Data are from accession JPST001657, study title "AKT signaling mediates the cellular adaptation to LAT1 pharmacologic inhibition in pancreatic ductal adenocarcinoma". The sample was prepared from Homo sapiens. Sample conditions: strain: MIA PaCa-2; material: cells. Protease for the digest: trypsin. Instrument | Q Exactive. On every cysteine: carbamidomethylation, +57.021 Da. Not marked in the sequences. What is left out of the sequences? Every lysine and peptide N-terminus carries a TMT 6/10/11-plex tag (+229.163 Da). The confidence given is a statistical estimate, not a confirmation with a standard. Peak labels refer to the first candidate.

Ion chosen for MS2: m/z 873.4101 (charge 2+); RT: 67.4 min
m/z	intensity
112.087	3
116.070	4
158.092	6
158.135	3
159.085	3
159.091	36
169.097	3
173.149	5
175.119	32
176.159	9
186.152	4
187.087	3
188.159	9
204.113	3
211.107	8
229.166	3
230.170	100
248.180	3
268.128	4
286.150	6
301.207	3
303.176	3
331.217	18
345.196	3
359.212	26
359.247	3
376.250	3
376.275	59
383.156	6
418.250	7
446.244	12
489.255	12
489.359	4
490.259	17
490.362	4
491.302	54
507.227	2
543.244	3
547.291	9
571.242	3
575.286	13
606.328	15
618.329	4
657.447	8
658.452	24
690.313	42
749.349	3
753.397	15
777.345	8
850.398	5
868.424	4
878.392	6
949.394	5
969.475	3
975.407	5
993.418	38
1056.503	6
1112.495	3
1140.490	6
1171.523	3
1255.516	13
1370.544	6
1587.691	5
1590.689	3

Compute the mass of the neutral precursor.
In daltons, 1744.806, from (m/z − 1.00728) × 2.

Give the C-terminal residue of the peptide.
The residue is lysine (K).

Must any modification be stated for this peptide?
Yes. The peptide carries the following: deamidation on N9.

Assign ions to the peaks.
intact tag (230.170) | a1+ (331.217) | b1+ (359.212) | y1-NH3+ (359.247) | y1+ (376.275) | a2+ (418.250) | b2+ (446.244) | y2+ (491.302) | a3+ (547.291) | b3+ (575.286) | y3+ (606.328) | b4+ (690.313) | a5+ (749.349) | y4+ (753.397) | b5+ (777.345) | a6+ (850.398) | y5+ (868.424) | b6+ (878.392) | y6+ (969.475) | b7-H2O+ (975.407) | b7+ (993.418) | y7+ (1056.503) | a8+ (1112.495) | b8+ (1140.490) | y8+ (1171.523) | b9+ (1255.516) | b10+ (1370.544)

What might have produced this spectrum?
1. ESEDSTDFN[Deamidated]DK (prob. 0.99)

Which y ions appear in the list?
y1, y2, y3, y4, y5, y6, y7 and y8.

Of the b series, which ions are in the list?
b1, b2, b3, b4, b5, b6, b7, b8, b9 and b10.

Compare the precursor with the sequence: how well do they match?
The m/z calculates to 873.4095, so the error is +0.7 ppm.